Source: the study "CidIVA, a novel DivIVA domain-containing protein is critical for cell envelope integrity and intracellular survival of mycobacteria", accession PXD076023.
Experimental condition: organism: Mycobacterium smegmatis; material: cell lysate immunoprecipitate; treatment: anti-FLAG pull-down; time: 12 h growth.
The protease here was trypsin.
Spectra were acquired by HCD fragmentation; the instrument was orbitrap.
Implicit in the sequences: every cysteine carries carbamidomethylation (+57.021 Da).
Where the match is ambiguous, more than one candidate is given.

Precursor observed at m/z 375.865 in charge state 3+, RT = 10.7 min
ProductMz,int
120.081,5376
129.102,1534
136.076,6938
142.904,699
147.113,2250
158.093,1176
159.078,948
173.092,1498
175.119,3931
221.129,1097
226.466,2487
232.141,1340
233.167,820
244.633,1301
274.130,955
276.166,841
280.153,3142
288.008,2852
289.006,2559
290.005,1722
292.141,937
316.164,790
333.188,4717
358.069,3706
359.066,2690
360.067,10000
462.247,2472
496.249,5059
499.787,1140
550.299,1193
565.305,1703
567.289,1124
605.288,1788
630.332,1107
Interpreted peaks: imm. Y 136.076, y1-NH3 158.093, internal TG 159.078, y1 175.119, y2 232.141, b3-H2O 274.130, b6++ 280.153, b3 292.141, y3-NH3 316.164, y3 333.188, b5 462.247, y4 496.249, y5 567.289, b7 630.332
Potential peptides:
1. GPHVAPAYTGR - almost certain, 99%
Mods: none | Molecular formula: C50H76N16O14 | Calculated monoisotopic mass: 1124.5727 Da | Explained intensity: 42% | Bond coverage: 7 of 10 | Order not shown by the fragments: G1-H3, V4-A5